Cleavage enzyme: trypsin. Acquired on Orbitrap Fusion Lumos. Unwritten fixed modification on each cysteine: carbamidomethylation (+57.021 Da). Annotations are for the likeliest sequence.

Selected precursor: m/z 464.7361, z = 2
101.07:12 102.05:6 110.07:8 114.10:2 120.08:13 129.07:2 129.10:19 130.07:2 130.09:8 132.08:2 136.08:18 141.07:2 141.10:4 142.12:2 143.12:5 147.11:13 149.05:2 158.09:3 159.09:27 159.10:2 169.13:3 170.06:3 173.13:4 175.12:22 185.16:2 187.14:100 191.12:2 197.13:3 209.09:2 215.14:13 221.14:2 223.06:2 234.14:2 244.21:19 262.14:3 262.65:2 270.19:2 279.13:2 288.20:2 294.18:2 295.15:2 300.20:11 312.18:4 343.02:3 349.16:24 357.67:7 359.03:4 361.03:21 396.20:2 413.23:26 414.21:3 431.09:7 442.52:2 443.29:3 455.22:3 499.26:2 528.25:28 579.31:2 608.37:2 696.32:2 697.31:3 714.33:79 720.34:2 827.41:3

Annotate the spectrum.
175.12 is y1 +R | 312.18 is y2 +H | 413.23 is y3 +T | 528.25 is y4 +D | 714.33 is y5 +W | 357.67 is y5(2+) | 827.41 is y6 +L | 414.21 is y6(2+) | 215.14 is b2 +TL | 158.09 is y1-NH3 | 295.15 is y2-NH3 | 396.20 is y3-NH3 | 696.32 is y5-H2O | 697.31 is y5-NH3 | 349.16 is y5-NH3(2+) | 197.13 is b2-H2O | 187.14 is a2 | 110.07 is immonium H | 159.09 is immonium W

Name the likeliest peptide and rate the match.
#1 TLWDTHR - 0.99

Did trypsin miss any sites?
Missed cleavages: none.

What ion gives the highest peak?
You are looking at a2 at m/z 187.14, which corresponds to the first 2 residues (TL), charge 1+, minus CO.

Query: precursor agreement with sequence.
m/z calculated: 464.7354. Resulting error: +1.5 ppm.